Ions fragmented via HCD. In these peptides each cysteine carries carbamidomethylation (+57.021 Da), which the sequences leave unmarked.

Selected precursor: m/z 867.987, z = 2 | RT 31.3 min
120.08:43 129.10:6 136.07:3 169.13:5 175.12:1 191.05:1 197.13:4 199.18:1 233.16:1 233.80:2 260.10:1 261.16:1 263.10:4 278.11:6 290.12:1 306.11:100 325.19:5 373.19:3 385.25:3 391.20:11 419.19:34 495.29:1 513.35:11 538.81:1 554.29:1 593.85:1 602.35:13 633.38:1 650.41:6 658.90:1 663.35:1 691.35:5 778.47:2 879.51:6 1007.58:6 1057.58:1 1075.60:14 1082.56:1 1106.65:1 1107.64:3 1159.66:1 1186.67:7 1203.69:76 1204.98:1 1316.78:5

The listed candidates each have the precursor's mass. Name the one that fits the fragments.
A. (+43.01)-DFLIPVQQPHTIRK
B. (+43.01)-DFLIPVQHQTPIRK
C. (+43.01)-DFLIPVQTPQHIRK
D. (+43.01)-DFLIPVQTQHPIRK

D, i.e. (+43.01)-DFLIPVQTQHPIRK. Matches among the b and y ions: 9 for A, 10 for B, 10 for C and 12 for D.

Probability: 99%
Explained peaks: 306.11 b2, 1203.69 y10, 120.08 F immonium, 419.19 b3, 602.35 y10++, 513.35 y4, 391.20 a3, 1186.67 y10-NH3, 278.11 a2, 650.41 y5, 1007.58 y8, 879.51 y7, 129.10 y1-H2O, 169.13 internal-PV-CO, 691.35 internal-PVQTQH, 1316.78 y11, 325.19 internal-PVQ, 197.13 internal-PV, 778.47 y6, 633.38 y5-NH3, 261.16 internal-FL, 658.90 y11++, 495.29 y8-H2O++, 233.16 internal-FL-CO, 593.85 y10-NH3++, 554.29 internal-PVQTQ, 1106.65 y9